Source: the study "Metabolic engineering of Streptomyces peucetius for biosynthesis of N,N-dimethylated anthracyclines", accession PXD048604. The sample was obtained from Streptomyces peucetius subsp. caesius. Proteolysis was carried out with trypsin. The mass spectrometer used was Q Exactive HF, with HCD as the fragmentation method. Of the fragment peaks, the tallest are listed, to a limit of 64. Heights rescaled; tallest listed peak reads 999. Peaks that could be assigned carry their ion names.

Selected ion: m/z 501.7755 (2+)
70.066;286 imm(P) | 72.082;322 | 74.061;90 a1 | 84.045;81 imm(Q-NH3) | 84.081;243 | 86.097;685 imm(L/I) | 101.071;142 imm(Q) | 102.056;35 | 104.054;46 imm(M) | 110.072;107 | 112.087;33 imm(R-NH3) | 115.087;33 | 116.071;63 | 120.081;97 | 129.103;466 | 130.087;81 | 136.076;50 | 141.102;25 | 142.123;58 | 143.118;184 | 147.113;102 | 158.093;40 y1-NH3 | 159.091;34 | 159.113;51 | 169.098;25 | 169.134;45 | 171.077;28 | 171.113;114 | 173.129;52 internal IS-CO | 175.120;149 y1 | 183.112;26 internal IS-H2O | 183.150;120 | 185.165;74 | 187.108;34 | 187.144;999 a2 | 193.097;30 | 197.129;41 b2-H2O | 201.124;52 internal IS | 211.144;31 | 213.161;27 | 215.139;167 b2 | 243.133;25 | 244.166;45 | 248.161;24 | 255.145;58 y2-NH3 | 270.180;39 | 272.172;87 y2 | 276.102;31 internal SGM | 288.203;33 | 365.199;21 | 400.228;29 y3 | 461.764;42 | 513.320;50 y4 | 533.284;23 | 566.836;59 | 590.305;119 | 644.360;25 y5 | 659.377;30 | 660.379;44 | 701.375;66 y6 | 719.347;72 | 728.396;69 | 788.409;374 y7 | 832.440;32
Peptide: TISGMLQPR
Estimated probability: 0.99
Mods: none
Chemical formula: C42H75N13O13S
Monoisotopic mass: 1001.5328 Da
Mass error: +3.6 ppm
Share of listed intensity explained: 53%
Bond coverage: 7 of 8
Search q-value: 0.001
Neutral mass: 1001.536 Da
Residues the ladder does not order: T1-I2